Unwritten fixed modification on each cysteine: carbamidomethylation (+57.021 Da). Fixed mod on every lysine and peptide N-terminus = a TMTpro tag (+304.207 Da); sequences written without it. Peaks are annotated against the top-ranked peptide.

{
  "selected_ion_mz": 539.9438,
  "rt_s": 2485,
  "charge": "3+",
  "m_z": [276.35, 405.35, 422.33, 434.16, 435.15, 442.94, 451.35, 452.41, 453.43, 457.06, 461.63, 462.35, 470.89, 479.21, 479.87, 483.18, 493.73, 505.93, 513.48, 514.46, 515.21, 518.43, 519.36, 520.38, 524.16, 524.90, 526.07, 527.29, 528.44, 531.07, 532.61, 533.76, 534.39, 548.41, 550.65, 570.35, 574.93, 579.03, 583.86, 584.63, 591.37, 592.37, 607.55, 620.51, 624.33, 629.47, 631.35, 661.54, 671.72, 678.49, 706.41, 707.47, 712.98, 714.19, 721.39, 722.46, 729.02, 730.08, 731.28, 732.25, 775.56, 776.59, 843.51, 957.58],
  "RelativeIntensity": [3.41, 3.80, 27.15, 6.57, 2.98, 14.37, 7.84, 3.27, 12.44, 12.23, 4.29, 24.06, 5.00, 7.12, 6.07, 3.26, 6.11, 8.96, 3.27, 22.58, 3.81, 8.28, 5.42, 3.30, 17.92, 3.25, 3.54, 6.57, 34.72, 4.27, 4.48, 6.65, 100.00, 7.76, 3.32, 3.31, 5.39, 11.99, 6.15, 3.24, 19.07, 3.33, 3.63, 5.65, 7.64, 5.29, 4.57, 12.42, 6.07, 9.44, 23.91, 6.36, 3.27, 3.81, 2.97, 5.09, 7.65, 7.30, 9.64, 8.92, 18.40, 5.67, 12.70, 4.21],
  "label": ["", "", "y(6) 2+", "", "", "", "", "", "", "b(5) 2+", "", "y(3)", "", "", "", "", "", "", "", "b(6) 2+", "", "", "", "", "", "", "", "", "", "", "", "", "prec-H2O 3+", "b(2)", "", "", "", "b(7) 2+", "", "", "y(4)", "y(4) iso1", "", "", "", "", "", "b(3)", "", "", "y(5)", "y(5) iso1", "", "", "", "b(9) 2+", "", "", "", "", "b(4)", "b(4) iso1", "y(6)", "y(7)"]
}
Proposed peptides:
1. GWLNHDETWR, probability 99%
PTMs: only the fixed ones | Mass error: +4.7 ppm | Matched intensity: 51% | Protein's organism: Homo sapiens | Observed mass: 1616.810 Da

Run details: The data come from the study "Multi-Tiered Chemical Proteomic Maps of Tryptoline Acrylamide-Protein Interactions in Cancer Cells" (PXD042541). Sample source (organism): Homo sapiens. Experimental condition: strain: Ramos; material: cells. Peptides were produced with trypsin as the protease. Fragmentation type: CID. Fragments were measured at unit resolution, so match them within 0.5 m/z.